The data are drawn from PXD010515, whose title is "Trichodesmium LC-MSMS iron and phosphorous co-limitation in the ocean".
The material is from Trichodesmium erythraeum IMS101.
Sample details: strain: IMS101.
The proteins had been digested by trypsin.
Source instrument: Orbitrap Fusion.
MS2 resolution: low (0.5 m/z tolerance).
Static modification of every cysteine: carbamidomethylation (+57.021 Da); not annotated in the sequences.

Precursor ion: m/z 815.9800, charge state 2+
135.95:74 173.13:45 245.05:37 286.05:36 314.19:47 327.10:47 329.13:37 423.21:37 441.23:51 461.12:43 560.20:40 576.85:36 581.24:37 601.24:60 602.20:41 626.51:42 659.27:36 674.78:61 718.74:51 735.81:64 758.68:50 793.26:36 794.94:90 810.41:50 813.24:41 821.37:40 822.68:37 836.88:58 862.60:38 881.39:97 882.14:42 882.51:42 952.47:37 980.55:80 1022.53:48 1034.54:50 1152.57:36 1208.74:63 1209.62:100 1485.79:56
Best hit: RIEAVAGLAVLDYLK (90%)
PTMs: none; Molecular formula: C75H127N19O21; Intensity explained: 24%; Bonds covered: 5 of 14; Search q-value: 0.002
Peak identities: imm Y (135.95), y3 (423.21), y11++ (581.24), b8 (810.41), y7 (821.37), b9 (881.39), b10 (980.55), b12 (1208.74)